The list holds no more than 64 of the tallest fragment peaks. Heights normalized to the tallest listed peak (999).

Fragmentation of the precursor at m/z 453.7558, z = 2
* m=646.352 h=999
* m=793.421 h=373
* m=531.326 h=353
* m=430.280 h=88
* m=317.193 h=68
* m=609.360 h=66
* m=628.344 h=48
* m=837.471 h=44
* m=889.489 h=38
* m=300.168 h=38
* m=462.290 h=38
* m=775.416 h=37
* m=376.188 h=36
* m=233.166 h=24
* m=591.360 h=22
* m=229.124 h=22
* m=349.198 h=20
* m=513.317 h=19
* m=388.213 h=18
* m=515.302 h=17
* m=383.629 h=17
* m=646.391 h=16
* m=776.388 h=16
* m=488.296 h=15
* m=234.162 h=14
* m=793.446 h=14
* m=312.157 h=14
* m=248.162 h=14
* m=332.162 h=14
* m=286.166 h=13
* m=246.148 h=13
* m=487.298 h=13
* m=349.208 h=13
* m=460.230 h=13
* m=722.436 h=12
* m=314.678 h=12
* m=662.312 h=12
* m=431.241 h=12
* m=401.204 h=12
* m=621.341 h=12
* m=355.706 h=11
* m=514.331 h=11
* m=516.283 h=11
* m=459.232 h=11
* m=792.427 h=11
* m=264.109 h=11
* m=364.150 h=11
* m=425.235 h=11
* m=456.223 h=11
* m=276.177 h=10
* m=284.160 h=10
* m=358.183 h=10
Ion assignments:
317.19 y3 +AAR
430.28 y4 +L
531.33 y5 +T
646.35 y6 +D
793.42 y7 +F
376.19 b3 +LFD
300.17 y3-NH3
513.32 y5-H2O
628.34 y6-H2O
314.68 y6-H2O^2
775.42 y7-H2O
776.39 y7-NH3
388.21 y7-H2O^2
233.17 a2
364.15 int. FDT
401.20 int. DTLA
Top candidate: LFDTLAAR
P(correct): 99%
Could also be: none found
Modified residues: none; Elemental formula: C41H67N11O12; Theoretical neutral mass: 905.4971 Da; Precursor error: -0.0 ppm; Explained intensity: 78%; Cleavages seen: 5 of 7; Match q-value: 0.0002; Species: Brucella abortus; Observed mass: 905.497 Da; Residues the ladder does not order: A6-R8

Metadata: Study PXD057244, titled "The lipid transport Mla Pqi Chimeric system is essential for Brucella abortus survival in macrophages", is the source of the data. Origin (species): Brucella abortus. Experimental condition: material: cell lysate; extract: Strep-tag affinity pull-down of MpcA (MagStrep XT beads). The digestion used trypsin. Instrument = timsTOF Pro.